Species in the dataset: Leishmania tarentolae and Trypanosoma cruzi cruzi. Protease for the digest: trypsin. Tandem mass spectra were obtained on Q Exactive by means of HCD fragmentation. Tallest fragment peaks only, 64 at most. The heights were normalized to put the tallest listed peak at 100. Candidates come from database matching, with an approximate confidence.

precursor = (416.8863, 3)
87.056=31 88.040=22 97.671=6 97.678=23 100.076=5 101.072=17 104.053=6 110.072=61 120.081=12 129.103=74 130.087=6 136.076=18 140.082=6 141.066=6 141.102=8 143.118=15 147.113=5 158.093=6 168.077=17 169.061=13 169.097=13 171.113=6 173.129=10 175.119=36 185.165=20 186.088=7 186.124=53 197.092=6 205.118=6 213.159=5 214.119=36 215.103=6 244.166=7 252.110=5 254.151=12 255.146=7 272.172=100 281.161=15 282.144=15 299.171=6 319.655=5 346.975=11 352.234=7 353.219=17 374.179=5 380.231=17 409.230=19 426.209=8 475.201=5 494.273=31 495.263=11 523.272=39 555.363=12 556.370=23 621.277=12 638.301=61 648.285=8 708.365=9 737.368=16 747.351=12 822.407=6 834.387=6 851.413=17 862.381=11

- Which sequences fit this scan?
  QGLVNVDNHPR (99%)

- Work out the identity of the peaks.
  175.119 -> y1 | 272.172 -> y2 | 409.230 -> y3 | 205.118 -> y3(2+) | 523.272 -> y4 | 638.301 -> y5 | 319.655 -> y5(2+) | 737.368 -> y6 | 851.413 -> y7 | 426.209 -> y7(2+) | 186.088 -> b2 | 299.171 -> b3 | 255.146 -> y2-NH3 | 621.277 -> y5-NH3 | 834.387 -> y7-NH3 | 168.077 -> b2-H2O | 169.061 -> b2-NH3 | 281.161 -> b3-H2O | 282.144 -> b3-NH3 | 380.231 -> b4-H2O | 494.273 -> b5-H2O | 708.365 -> b7-H2O | 822.407 -> b8-H2O | 101.072 -> a1 | 158.093 -> a2 | 143.118 -> int(GL-CO) | 171.113 -> int(GL) | 185.165 -> int(LV-CO) | 186.124 -> int(VN-CO) | 213.159 -> int(LV) | 214.119 -> int(VN) | 215.103 -> int(VD) | 252.110 -> int(NH) | 87.056 -> imm N | 88.040 -> imm D | 110.072 -> imm H

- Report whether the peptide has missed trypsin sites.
  No, none.

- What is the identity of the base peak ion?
  You are looking at y2 at m/z 272.172, which corresponds to the last 2 residues (PR), charge 1+.